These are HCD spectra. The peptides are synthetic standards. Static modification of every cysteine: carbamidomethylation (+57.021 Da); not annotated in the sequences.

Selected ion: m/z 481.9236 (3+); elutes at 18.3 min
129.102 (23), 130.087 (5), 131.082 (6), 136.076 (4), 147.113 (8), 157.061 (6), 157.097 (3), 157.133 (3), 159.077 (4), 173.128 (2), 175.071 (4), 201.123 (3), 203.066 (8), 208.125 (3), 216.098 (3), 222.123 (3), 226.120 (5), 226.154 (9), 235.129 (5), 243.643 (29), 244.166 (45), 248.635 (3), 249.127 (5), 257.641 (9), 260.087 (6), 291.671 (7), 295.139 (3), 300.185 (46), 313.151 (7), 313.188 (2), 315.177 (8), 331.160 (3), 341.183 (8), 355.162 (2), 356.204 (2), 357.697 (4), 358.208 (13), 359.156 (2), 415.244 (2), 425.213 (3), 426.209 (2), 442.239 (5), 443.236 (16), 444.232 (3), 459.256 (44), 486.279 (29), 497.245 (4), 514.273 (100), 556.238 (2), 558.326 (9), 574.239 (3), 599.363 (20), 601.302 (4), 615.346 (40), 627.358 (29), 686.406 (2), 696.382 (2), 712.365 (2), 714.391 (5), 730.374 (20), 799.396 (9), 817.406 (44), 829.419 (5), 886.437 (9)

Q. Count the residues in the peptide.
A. Length: 14 residues.

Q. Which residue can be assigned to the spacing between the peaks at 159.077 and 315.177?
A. The residue mass of arginine (R) is 156.101, which matches the gap of 156.100.

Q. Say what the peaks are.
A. b5 (514.273), y2 (244.166), y8 (817.406), y4 (459.256), y6 (615.346), b6 (627.358), a5 (486.279), y1-H2O (129.102), y7 (730.374), a6 (599.363), b4 (443.236), y3 (358.208), y2-H2O (226.154), b5^2+ (257.641), b9 (886.437), y8-H2O (799.396), y5 (558.326), b3 (315.177), y3-NH3 (341.183), y1 (147.113), internal-SD (203.066), internal-TNP (313.151), internal-SDG (260.087), a2 (131.082), b8 (829.419), b5-NH3^2+ (249.127), b7 (714.391), y1-NH3 (130.087), internal-SD-CO (175.071), b5-NH3 (497.245), b2 (159.077), b7^2+ (357.697), b4^2+ (222.123), internal-TN (216.098), internal-TNP-H2O (295.139), b5-H2O^2+ (248.635), internal-GV (157.097), internal-IS (201.123), y7-H2O (712.365), a4 (415.244), internal-QAI (313.188), b7-H2O (696.382), b4-NH3 (426.209), internal-IS-CO (173.128), internal-SDGV (359.156), internal-ARQ (356.204)

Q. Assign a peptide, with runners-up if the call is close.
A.
1. SARQAISDGVTNPK (0.99)